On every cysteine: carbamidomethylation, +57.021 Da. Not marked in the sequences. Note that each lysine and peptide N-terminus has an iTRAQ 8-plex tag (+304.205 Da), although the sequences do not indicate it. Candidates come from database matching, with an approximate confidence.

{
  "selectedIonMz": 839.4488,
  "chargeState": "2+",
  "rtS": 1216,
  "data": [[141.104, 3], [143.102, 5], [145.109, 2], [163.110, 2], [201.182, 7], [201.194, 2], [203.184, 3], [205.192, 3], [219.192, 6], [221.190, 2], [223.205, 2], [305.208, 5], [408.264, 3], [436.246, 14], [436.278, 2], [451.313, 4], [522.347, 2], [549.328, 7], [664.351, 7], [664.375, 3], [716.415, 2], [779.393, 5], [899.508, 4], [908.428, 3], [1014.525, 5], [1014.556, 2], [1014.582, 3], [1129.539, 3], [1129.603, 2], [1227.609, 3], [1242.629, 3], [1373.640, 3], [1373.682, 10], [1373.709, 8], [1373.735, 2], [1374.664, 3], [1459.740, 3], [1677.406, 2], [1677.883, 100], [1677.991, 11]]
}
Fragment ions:
451.313 → y1 +K
522.347 → y2 +A
899.508 → y5 +ETF
1014.556 → y6 +D
1129.539 → y7 +N(+0.98)
1242.629 → y8 +L
436.246 → b1 +M
549.328 → b2 +L
664.375 → b3 +N(+0.98)
779.393 → b4 +D
908.428 → b5 +E
1227.609 → b8 +TFA
408.264 → a1
1677.883 → p
305.208 → whole tag
Peptide: MLN(+0.98)DETFAK (99%)
Calculated monoisotopic mass: 1676.8905 Da; Error: -4.4 ppm; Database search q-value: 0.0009; Order not fixed by the main ion series: T6-F7

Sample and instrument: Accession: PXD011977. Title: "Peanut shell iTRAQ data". Taxonomy: Arachis hypogaea. The sample: run type: fraction series; material: shell; extract: high-pH reversed-phase peptide fraction; itraq channels: mixed treatment conditions. The digesting enzyme was trypsin. Instrument used: TripleTOF 5600.